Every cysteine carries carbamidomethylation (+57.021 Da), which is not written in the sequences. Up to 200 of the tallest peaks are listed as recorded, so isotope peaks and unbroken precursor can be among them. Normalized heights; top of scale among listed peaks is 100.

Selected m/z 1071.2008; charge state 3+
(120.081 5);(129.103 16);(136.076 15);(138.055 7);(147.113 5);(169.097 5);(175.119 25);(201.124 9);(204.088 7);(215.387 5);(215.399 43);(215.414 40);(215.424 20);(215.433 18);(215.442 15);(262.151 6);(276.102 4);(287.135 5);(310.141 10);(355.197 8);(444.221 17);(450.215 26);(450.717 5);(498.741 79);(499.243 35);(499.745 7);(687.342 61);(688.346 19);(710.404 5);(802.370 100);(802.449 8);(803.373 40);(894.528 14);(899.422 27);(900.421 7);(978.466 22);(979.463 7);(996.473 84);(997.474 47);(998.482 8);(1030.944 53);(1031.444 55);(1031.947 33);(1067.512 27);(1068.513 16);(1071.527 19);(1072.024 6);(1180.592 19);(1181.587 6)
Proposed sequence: GVLSQAMVMCASSPEKIEILAPPN(deam)GSVPGDR [strong, 90%]
Molecular formula: C136H227N37O46S3 | Calculated monoisotopic mass: 3210.5723 Da | Precursor mass error: +2.6 ppm | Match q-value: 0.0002 | From protein: Aminoacyl tRNA synthase complex-interacting multifunctional protein 1 (AIMP1, Q12904) | Measured neutral mass: 3210.581 Da | Stretches of unproven order: G1-I19, N24-V27, P28-D30
Peak labels: 129.103 is a2 | 169.097 is int AP | 175.119 is y1 | 201.124 is int LS | 287.135 is int SQA | 310.141 is int PPN(deam) | 355.197 is int PEK | 444.221 is y4 | 450.215 is y9++ | 450.717 is y9++ M+1 | 498.741 is y10++ | 499.243 is y10++ M+1 | 499.745 is y10++ M+2 | 710.404 is int PEKIEI | 802.370 is y8 | 803.373 is y8 M+1 | 899.422 is y9 | 900.421 is y9 M+1 | 978.466 is y10-H2O | 979.463 is y10-H2O M+1 | 996.473 is y10 | 997.474 is y10 M+1 | 998.482 is y10 M+2 | 1067.512 is y11 | 1068.513 is y11 M+1 | 1180.592 is y12 | 1181.587 is y12 M+1

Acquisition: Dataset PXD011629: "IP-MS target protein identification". Protease used: trypsin. Frag. method: HCD.